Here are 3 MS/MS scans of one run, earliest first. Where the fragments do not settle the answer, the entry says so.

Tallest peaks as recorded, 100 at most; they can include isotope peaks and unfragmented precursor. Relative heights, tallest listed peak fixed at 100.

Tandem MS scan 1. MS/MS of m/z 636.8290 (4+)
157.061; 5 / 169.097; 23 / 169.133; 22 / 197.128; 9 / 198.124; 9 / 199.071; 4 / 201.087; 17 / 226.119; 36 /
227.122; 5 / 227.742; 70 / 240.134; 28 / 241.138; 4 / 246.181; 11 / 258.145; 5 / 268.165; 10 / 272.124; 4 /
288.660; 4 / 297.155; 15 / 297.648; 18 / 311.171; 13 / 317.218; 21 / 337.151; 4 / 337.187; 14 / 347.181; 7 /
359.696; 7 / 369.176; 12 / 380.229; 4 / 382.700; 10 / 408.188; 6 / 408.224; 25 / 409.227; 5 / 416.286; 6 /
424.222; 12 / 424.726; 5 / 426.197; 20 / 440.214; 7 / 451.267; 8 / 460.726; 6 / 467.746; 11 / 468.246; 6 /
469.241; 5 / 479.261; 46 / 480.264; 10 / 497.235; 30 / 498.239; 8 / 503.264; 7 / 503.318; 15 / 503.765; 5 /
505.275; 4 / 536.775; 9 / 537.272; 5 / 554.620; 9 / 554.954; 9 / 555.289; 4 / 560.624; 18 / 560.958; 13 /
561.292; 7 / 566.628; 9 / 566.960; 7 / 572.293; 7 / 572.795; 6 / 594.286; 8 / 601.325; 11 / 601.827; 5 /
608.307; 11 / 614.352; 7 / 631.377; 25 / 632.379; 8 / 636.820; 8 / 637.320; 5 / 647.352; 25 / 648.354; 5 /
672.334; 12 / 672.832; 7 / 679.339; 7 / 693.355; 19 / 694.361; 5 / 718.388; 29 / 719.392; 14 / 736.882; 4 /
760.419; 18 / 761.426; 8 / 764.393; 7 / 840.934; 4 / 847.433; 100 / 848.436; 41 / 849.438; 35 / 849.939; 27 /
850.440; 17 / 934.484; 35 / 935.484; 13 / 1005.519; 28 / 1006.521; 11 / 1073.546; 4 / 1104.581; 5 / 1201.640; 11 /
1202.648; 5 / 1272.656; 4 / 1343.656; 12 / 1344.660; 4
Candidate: APAPAAPAAEPQAEAPVASSEQSVAVK
Est. probability: 0.98
Molecular formula: C110H178N30O39
Fragment matches: 169.097 is b2, 169.133 is internal PV-CO, 197.128 is internal PV, 198.124 is internal PQ-CO, 201.087 is internal AE, 226.119 is internal PQ, 227.122 is internal PQ isotope, 240.134 is b3, 241.138 is b3 isotope, 246.181 is y2, 258.145 is internal VAS, 268.165 is internal APV, 272.124 is internal AAE, 297.155 is internal PQA, 311.171 is internal APAA, 317.218 is y3, 337.187 is b4, 369.176 is internal PAAE, 380.229 is a5, 408.224 is b5, 409.227 is b5 isotope, 416.286 is y4, 426.197 is internal AEPQ, 451.267 is a6, 467.746 is y9++, 468.246 is y9++ isotope, 479.261 is b6, 480.264 is b6 isotope, 497.235 is internal PQAEA, 498.239 is internal PQAEA isotope, 503.264 is y10++, 503.318 is y5, 503.765 is y10++ isotope, 505.275 is internal PAPAAP, 594.286 is internal PAAEPQ, 601.325 is y12++, 601.827 is y12++ isotope, 614.352 is y6-NH3, 631.377 is y6, 632.379 is y6 isotope, 647.352 is b8, 648.354 is b8 isotope, 718.388 is b9, 719.392 is b9 isotope, 736.882 is y15++, 760.419 is y7, 761.426 is y7 isotope, 847.433 is b10, 848.436 is b10 isotope, 849.438 is b10 2nd isotope, 850.440 is b10 3rd isotope, 934.484 is y9, 935.484 is y9 isotope, 1005.519 is y10, 1006.521 is y10 isotope, 1104.581 is y11, 1201.640 is y12, 1202.648 is y12 isotope, 1272.656 is prec++, 1343.656 is b15, 1344.660 is b15 isotope

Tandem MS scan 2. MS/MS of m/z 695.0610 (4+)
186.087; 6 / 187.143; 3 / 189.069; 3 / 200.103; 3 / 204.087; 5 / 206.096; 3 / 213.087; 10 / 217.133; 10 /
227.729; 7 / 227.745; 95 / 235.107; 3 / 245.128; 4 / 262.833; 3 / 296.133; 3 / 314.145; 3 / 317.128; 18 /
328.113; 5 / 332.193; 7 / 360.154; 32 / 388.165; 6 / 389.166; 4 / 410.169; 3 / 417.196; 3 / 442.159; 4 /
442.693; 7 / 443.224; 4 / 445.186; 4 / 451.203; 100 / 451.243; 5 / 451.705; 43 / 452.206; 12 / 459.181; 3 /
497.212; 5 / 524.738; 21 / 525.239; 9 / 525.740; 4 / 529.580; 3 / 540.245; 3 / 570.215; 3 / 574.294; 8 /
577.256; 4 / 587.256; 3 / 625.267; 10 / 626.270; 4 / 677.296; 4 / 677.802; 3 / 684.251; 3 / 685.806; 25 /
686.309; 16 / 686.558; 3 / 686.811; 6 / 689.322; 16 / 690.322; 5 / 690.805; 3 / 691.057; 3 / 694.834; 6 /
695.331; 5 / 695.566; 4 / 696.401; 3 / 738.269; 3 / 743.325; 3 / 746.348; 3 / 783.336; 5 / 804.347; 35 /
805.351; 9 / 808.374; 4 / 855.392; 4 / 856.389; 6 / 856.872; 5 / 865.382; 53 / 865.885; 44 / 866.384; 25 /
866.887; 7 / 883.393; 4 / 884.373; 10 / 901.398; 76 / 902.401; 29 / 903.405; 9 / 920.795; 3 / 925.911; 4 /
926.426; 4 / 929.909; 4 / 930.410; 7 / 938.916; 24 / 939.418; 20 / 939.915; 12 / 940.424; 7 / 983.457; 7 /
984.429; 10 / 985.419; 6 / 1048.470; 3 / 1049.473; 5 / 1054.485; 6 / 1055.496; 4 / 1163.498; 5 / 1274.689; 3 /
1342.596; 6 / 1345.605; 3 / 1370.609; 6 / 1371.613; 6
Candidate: MGQAGSTISNSHAQPFDFPDDNQNAK
Est. probability: 0.99
Molecular formula: C116H173N35O43S
Fragment matches: 186.087 is internal GQ, 189.069 is b2, 200.103 is internal QA, 213.087 is internal PD, 217.133 is internal PF-CO, 245.128 is internal PF, 296.133 is internal SHA, 314.145 is internal QNA, 317.128 is b3, 328.113 is internal PDD, 332.193 is y3, 360.154 is internal PFD, 388.165 is b4, 389.166 is b4 isotope, 410.169 is internal FDF, 442.159 is internal PDDN, 442.693 is y8-NH3++, 443.224 is y4-NH3, 445.186 is b5, 451.203 is y8++, 451.705 is y8++ isotope, 452.206 is y8++ 2nd isotope, 524.738 is y9++, 525.239 is y9++ isotope, 525.740 is y9++ 2nd isotope, 570.215 is internal PDDNQ, 574.294 is y5, 577.256 is b12-H2O++, 677.296 is b14-NH3++, 677.802 is b14-NH3++ isotope, 685.806 is b14++, 686.309 is b14++ isotope, 686.811 is b14++ 2nd isotope, 689.322 is y6, 690.322 is y6 isotope, 690.805 is prec-NH3++++, 691.057 is prec-NH3++++ isotope, 746.348 is b8, 804.347 is y7, 805.351 is y7 isotope, 856.872 is b17-NH3++, 865.382 is b17++, 865.885 is b17++ isotope, 866.384 is b17++ 2nd isotope, 866.887 is b17++ 3rd isotope, 883.393 is y8-H2O, 884.373 is y8-NH3, 901.398 is y8, 902.401 is y8 isotope, 903.405 is y8 2nd isotope, 929.909 is b18-H2O++, 930.410 is b18-H2O++ isotope, 938.916 is b18++, 939.418 is b18++ isotope, 939.915 is b18++ 2nd isotope, 940.424 is b18++ 3rd isotope, 1048.470 is y9, 1163.498 is y10, 1370.609 is b14, 1371.613 is b14 isotope

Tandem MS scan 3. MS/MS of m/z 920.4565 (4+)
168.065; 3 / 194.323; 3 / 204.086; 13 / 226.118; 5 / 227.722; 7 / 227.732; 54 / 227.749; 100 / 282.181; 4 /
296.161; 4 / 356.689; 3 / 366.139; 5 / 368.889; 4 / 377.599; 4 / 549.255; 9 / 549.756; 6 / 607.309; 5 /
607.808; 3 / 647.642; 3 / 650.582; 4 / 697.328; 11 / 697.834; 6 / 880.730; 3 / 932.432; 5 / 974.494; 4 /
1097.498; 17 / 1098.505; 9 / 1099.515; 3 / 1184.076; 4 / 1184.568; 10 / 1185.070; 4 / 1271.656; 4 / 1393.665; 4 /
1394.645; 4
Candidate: ENSGSSSIGIPIAVPTPSPPTAGPAPGAAPGSQYGTMTR
Est. probability: 0.60
Also possible: another sequence or form (confidence 0.40)
Fragment matches: 549.255 is y10++, 549.756 is y10++ isotope, 697.328 is y14++, 697.834 is y14++ isotope, 932.432 is b10, 1097.498 is y10, 1098.505 is y10 isotope, 1099.515 is y10 2nd isotope, 1184.076 is y25++, 1184.568 is y25++ isotope, 1185.070 is y25++ 2nd isotope, 1393.665 is y14

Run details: Protein digestion was performed with trypsin. The peptide ions were fragmented by HCD.